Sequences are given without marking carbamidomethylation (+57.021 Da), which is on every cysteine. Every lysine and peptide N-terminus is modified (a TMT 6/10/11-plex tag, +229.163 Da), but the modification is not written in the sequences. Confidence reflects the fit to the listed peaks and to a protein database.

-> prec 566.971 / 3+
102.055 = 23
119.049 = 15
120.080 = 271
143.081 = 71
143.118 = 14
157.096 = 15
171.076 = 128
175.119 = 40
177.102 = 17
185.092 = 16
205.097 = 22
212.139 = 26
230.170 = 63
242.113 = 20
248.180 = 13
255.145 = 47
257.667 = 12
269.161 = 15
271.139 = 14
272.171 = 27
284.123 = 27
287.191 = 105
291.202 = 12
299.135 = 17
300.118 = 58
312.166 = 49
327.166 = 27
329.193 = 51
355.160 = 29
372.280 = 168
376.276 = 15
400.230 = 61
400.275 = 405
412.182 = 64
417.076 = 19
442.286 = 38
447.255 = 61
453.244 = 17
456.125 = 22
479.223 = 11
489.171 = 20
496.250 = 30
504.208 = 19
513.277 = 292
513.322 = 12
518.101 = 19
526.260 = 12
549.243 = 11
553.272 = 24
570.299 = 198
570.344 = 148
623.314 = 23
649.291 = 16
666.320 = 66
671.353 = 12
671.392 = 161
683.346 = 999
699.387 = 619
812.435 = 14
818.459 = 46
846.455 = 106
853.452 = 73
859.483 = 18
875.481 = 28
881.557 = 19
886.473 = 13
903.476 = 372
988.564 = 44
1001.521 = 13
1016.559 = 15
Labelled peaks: 102.055: Imm-E; 120.080: Imm-F; 143.081: P[+15.9949]G-CO internal; 157.096: P[+15.9949]A-CO internal; 171.076: P[+15.9949]G internal; 175.119: y1; 177.102: FG-CO internal; 185.092: P[+15.9949]A internal; 205.097: FG internal; 230.170: whole tag; 242.113: GP[+15.9949]A internal; 255.145: y2-NH3; 272.171: y2; 284.123: P[+15.9949]GP[+15.9949] internal; 287.191: b1; 299.135: GP[+15.9949]AG internal; 300.118: P[+15.9949]GE internal; 312.166: y3-NH3; 329.193: y3; 355.160: P[+15.9949]GP[+15.9949]A internal; 372.280: a2; 400.230: y4; 400.275: b2; 412.182: P[+15.9949]GP[+15.9949]AG internal; 496.250: y5-NH3; 504.208: P[+15.9949]GEFG internal; 513.277: y5; 513.322: b3; 553.272: y6-NH3; 570.299: y6; 570.344: b4; 666.320: y7-NH3; 671.392: a5; 683.346: y7; 699.387: b5; 818.459: a6; 846.455: b6; 853.452: y9; 875.481: a7; 903.476: b7; 988.564: a8; 1016.559: b8
Assignment: GLP[+15.9949]GEFGLP[+15.9949]GP[+15.9949]AGPR
Chance of being right: 90%
Modifications: oxidation on P3, oxidation on P9 and oxidation on P11
Elemental formula: C73[13C]4H120N19[15N]O23
Calculated monoisotopic mass: 1697.8940 Da
Intensity explained: 91%
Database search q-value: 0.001
Species: Mus musculus
Precursor neutral mass: 1697.891 Da

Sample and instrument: The sample was sourced from Mus musculus. Ex vivo enhanced RNA interactome capture (eRIC) was used to define the RNA-bound proteomes of mouse brain, kidney and liver, comparing UV-crosslinked organ cryosections with non-crosslinked controls and with the total proteome input. Sample conditions: strain: C57BL/6J; genotype: wild type. Protease for the digest: trypsin. MS instrument: Orbitrap Fusion Lumos.